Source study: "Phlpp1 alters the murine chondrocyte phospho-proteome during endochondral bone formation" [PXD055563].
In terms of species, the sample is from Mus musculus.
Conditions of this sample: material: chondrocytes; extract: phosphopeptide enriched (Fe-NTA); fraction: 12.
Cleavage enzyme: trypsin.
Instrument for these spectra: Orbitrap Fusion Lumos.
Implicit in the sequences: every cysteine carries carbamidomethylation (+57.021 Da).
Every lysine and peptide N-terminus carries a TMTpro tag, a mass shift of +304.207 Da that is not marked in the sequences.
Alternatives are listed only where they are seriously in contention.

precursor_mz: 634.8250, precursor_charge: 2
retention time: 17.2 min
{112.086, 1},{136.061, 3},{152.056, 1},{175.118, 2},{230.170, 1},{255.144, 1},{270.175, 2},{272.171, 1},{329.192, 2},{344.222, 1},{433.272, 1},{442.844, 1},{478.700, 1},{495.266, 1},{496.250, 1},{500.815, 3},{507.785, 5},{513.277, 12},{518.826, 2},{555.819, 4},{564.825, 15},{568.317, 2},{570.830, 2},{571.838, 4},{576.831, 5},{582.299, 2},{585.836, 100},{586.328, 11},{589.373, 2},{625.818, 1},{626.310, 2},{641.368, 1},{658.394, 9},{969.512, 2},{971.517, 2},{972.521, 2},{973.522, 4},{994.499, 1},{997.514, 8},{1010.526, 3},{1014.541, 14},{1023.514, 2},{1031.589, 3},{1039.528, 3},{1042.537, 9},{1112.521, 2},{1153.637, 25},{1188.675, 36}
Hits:
* QRS(ph)PSGPR (0.99)
Precursor mass error: -0.3 ppm; Explained intensity: 44%; Source protein: Pericentrin (Pcnt, P48725); Position in protein: 2804-2811; Species: Mus musculus; Residues the ladder does not order: P4-S5
Assignments:
112.086,imm(R-NH3)
175.118,y(1)
255.144,y(2)-NH3
272.171,y(2)
329.192,y(3)
433.272,b(1)
495.266,y(5)-H2O
496.250,y(5)-NH3
513.277,y(5)
582.299,y(6)-H3PO4
585.836,prec-H3PO4^2+
589.373,b(2)
625.818,prec-H2O^2+
626.310,prec-NH3^2+
658.394,b(3)-H3PO4